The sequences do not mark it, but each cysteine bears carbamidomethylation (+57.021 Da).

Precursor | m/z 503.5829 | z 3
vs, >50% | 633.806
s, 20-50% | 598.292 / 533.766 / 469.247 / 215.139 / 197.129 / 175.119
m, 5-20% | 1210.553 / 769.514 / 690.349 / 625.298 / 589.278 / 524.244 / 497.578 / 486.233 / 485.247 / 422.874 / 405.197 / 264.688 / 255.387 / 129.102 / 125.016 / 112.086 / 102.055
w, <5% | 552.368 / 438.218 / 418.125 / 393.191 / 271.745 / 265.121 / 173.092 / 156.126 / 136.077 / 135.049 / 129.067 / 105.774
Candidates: {"ELAEEKREGYER": "99%"}
Modified residues: none | Formula: C63H101N19O24 | Monoisotopic mass: 1507.7267 Da | Precursor error: +0.1 ppm | Matched intensity: 71% | Cleavages seen: 8 of 11 | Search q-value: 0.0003 | Taxon: Homo sapiens
Interpreted peaks:
175.119	y1
524.244	y4
405.197	y6²⁺
469.247	y7²⁺
533.766	y8²⁺
598.292	y9²⁺
633.806	y10²⁺
422.874	y10³⁺
690.349	y11²⁺
589.278	y9-H2O²⁺
625.298	y10-NH3²⁺
102.055	a1
215.139	a2
497.578	parent-H2O³⁺
112.086	Imm-R-NH3
136.077	Imm-Y

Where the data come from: Material from Homo sapiens was analysed. Experimental condition: run type: fraction series; material: kidney cortex biopsy, pooled; fraction: gel slice 03. For digestion, trypsin was used. Data were collected on Q Exactive HF.